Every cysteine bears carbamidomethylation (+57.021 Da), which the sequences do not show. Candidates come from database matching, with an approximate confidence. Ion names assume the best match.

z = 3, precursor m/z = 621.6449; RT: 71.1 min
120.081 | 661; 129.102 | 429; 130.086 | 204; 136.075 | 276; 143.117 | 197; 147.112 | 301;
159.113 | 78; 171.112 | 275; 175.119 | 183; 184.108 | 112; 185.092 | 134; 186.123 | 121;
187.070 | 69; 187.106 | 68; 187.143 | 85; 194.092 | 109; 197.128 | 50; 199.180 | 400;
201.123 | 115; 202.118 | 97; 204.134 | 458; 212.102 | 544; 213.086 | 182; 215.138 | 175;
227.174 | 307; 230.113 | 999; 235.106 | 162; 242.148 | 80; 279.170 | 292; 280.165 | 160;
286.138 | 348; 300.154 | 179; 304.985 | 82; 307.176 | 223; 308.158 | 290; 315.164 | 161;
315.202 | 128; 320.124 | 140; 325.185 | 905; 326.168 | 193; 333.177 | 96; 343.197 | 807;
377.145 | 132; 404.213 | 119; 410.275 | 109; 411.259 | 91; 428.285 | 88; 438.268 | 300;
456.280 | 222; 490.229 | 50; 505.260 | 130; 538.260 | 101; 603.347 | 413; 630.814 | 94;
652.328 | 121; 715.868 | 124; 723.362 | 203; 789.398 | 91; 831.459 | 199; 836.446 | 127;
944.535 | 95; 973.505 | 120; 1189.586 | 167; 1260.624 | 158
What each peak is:
| m/z | ion |
|---|---|
| 120.08 | F immonium |
| 129.10 | y1-H2O |
| 130.09 | y1-NH3 |
| 143.12 | a2 |
| 147.11 | y1 |
| 171.11 | b2 |
| 186.12 | y2-H2O |
| 187.11 | y2-NH3 |
| 204.13 | y2 |
| 242.15 | GLA internal |
| 286.14 | b3 |
| 315.16 | y3-H2O |
| 320.12 | GDF internal |
| 333.18 | y3 |
| 343.20 | GLAT internal |
| 377.15 | GDFG internal |
| 404.21 | y4 |
| 490.23 | b5 |
| 505.26 | y5 |
| 630.81 | y12^2 |
| 652.33 | y6 |
| 715.87 | y14^2 |
| 723.36 | y7 |
| 789.40 | y15^2 |
| 836.45 | y8 |
| 973.51 | y9 |
| 1189.59 | y11 |
| 1260.62 | y12 |
Candidate peptides:
1. IGDFGLATDHLAFTAEGK: secure
PTMs: none
Chemical formula: C84H127N21O27
Matched intensity: 42%
Measured neutral mass: 1861.913 Da
Stretches of unproven order: I1-G2, T8-D9

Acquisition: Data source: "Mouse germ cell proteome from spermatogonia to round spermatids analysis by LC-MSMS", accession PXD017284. Species sampled: Mus musculus. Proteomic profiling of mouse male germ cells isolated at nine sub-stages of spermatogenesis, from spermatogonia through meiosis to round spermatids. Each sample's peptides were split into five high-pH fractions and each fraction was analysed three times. Sample details: material: male germ cells; fraction: fraction 2. The protease here was trypsin. Instrument and fragmentation method: Q Exactive HF, HCD.